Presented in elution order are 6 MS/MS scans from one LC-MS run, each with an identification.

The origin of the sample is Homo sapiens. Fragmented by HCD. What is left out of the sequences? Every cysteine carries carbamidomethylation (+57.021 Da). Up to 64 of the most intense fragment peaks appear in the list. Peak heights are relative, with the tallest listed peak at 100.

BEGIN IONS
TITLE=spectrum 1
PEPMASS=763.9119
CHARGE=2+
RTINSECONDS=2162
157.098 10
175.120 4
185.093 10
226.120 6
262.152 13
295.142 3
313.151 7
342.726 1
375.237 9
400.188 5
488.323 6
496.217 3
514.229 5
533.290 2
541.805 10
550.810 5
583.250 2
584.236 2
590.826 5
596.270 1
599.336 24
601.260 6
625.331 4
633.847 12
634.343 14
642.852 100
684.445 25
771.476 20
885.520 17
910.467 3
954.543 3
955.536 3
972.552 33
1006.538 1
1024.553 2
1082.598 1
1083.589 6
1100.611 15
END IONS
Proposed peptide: NKSPQSNSPVLLSR, probability 0.90
Explained intensity: 90%
Marked peaks: {"int SP-CO": 157.098, "y1": 175.120, "int SP": 185.093, "b2-NH3": 226.120, "y2": 262.152, "b3-NH3": 313.151, "y3": 375.237, "y4": 488.323, "int PQSNS": 514.229, "y10-H2O^2": 541.805, "y10^2": 550.810, "y11-NH3^2": 590.826, "y11^2": 599.336, "y12-H2O^2": 633.847, "y12-NH3^2": 634.343, "y12^2": 642.852, "y6": 684.445, "y7": 771.476, "y8": 885.520, "y9-H2O": 954.543, "y9": 972.552, "y10-H2O": 1082.598, "y10-NH3": 1083.589, "y10": 1100.611}

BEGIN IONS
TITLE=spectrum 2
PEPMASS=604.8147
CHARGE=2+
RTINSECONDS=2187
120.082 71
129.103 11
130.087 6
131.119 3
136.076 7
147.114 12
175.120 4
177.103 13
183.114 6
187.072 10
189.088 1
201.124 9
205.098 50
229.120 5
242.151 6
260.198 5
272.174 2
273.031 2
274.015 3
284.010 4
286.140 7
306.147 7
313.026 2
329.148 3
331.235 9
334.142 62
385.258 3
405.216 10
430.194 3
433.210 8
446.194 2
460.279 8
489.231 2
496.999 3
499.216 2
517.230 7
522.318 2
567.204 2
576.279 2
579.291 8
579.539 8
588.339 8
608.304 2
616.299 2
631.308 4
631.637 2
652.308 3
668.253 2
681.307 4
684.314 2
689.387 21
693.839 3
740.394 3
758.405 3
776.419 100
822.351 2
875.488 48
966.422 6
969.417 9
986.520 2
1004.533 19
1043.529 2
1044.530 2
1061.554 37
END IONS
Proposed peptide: FGEVSTQEALK, probability 0.99
Explained intensity: 82%
Marked peaks: {"Imm-F": 120.082, "y1-H2O": 129.103, "y1-NH3": 130.087, "y1": 147.114, "a2": 177.103, "int GE": 187.072, "int ST": 189.088, "int EV-CO": 201.124, "b2": 205.098, "int EV": 229.120, "y2": 260.198, "int GEV": 286.140, "a3": 306.147, "int QEA": 329.148, "y3": 331.235, "b3": 334.142, "a4": 405.216, "int TQEA": 430.194, "b4": 433.210, "int STQE": 446.194, "y4": 460.279, "y5": 588.339, "y6": 689.387, "y7-H2O": 758.405, "y7": 776.419, "y8": 875.488, "y9-H2O": 986.520, "y9": 1004.533, "y10-NH3": 1044.530, "y10": 1061.554}

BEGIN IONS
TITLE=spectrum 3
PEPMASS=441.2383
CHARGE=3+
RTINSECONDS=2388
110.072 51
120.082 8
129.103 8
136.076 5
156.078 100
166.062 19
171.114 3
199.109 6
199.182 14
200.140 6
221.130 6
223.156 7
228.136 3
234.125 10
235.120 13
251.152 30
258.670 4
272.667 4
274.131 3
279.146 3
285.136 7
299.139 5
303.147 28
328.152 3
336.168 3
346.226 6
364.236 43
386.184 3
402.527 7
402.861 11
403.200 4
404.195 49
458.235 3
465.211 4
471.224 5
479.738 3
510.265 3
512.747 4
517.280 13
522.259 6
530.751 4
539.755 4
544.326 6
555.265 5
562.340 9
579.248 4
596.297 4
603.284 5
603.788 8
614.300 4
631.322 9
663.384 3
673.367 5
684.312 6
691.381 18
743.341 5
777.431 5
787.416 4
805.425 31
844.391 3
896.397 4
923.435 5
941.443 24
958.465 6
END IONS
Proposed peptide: LIHPTENITFH, probability 0.95; else LHIPTENITFH, probability 0.05
Two adjacent residues could be the other way round.
Explained intensity: 80%
Marked peaks (first sequence): {"Imm-H": 110.072, "Imm-F": 120.082, "y1": 156.078, "int PT-CO": 171.114, "int PT": 199.109, "a2": 199.182, "int NI-CO": 200.140, "int IH-CO": 223.156, "int NI": 228.136, "int HP": 235.120, "int IH": 251.152, "b5-H2O^2": 272.667, "y2-H2O": 285.136, "y2": 303.147, "int PTE": 328.152, "int HPT": 336.168, "b3-H2O": 346.226, "b3": 364.236, "y3-H2O": 386.184, "y3": 404.195, "int HPTE": 465.211, "y8-NH3^2": 471.224, "y8^2": 479.738, "y4": 517.280, "y9-NH3^2": 539.755, "b5-H2O": 544.326, "b5": 562.340, "y10-NH3^2": 596.297, "y5-NH3": 614.300, "y5": 631.322, "a6": 663.384, "b6-H2O": 673.367, "b6": 691.381, "y6-NH3": 743.341, "a7": 777.431, "b7-H2O": 787.416, "b7": 805.425, "y7-NH3": 844.391, "y8-NH3": 941.443, "y8": 958.465}

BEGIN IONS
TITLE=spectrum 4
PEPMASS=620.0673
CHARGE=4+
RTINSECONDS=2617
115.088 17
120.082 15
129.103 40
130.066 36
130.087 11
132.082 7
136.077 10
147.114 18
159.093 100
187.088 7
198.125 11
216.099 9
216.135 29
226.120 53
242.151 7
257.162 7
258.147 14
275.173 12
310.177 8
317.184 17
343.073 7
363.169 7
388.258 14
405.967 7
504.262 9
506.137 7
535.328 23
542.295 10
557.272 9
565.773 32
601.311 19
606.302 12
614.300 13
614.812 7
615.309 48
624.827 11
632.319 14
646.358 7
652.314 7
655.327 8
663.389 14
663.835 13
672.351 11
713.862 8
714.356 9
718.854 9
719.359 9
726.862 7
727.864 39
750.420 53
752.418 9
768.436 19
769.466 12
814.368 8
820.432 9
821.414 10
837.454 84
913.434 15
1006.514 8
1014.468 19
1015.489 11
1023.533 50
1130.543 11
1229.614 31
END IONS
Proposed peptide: SKTPQKEESDVPQWSSQFLQK, probability 0.99
Explained intensity: 64%
Marked peaks: {"Imm-F": 120.082, "y1-H2O": 129.103, "y1-NH3": 130.087, "y1": 147.114, "b2-H2O": 198.125, "int SQ": 216.099, "b2": 216.135, "int PQ": 226.120, "int LQ": 242.151, "y2-H2O": 257.162, "y2-NH3": 258.147, "y2": 275.173, "b3": 317.184, "int SQF": 363.169, "y3": 388.258, "y4": 535.328, "b5": 542.295, "b10^2": 565.773, "b11-H2O^2": 606.302, "b11^2": 615.309, "y10^2": 624.827, "y5-NH3": 646.358, "b12-NH3^2": 655.327, "y5": 663.389, "b12^2": 663.835, "b13-H2O^2": 718.854, "b13-NH3^2": 719.359, "b13^2": 727.864, "y6": 750.420, "y7-NH3": 820.432, "y7": 837.454, "y8-NH3": 1006.514, "y8": 1023.533, "b10": 1130.543, "b11": 1229.614}

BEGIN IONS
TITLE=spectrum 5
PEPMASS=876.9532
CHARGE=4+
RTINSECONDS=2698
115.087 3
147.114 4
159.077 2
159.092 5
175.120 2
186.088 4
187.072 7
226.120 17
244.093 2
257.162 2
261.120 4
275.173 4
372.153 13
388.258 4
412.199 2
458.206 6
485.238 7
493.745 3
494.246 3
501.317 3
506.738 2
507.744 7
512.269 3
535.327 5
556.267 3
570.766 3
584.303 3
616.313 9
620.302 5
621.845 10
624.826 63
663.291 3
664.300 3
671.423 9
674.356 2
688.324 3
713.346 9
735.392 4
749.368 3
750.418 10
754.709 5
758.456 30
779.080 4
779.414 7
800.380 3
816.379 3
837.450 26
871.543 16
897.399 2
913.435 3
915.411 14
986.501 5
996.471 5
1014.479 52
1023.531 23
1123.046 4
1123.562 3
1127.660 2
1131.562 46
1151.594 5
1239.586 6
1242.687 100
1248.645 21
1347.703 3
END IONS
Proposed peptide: (carb)-ATKSPKKEDSKTPQKEESDVPQWSSQFLQK, probability 0.90
Explained intensity: 38%
Marked peaks: {"y1": 147.114, "Imm-W": 159.092, "y2-H2O": 257.162, "y2": 275.173, "y3": 388.258, "int PQW": 412.199, "y8^2": 512.269, "y4": 535.327, "y10-NH3^2": 616.313, "y10^2": 624.826, "y11^2": 674.356, "y6": 750.418, "y19^3": 754.709, "y7": 837.450, "y8": 1023.531, "y19-NH3^2": 1123.046, "y19^2": 1131.562, "y9": 1151.594, "y10": 1248.645, "y11": 1347.703}

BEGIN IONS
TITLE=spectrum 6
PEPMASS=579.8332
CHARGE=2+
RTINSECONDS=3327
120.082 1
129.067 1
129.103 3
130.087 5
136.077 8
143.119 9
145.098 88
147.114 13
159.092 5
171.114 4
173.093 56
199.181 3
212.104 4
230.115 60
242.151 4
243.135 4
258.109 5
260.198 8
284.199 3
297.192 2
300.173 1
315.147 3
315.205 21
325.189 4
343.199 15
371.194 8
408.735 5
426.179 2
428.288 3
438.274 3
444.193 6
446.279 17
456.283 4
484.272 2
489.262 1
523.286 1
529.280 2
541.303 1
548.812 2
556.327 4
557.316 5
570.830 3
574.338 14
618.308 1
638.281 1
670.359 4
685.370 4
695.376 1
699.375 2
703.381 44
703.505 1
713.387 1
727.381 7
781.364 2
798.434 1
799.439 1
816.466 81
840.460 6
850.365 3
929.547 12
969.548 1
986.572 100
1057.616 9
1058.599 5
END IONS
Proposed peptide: TAGLLEQWLK, probability 0.99
Explained intensity: 92%
Marked peaks: {"int AG": 129.067, "y1-H2O": 129.103, "y1-NH3": 130.087, "int GL-CO": 143.119, "a2": 145.098, "y1": 147.114, "Imm-W": 159.092, "int GL": 171.114, "b2": 173.093, "b3-H2O": 212.104, "b3": 230.115, "int AGL": 242.151, "int LE": 243.135, "int EQ": 258.109, "y2": 260.198, "int GLL": 284.199, "int WL": 300.173, "int QW": 315.147, "a4": 315.205, "b4-H2O": 325.189, "b4": 343.199, "int LEQ": 371.194, "y6^2": 408.735, "int EQW-H2O": 426.179, "a5": 428.288, "b5-H2O": 438.274, "int EQW": 444.193, "y3": 446.279, "b5": 456.283, "y4-H2O": 556.327, "y4-NH3": 557.316, "p-H2O^2": 570.830, "y4": 574.338, "y5-H2O": 685.370, "b7-H2O": 695.376, "y5": 703.381, "b7": 713.387, "y6-NH3": 799.439, "y6": 816.466, "y7": 929.547, "y8-NH3": 969.548, "y8": 986.572, "y9": 1057.616}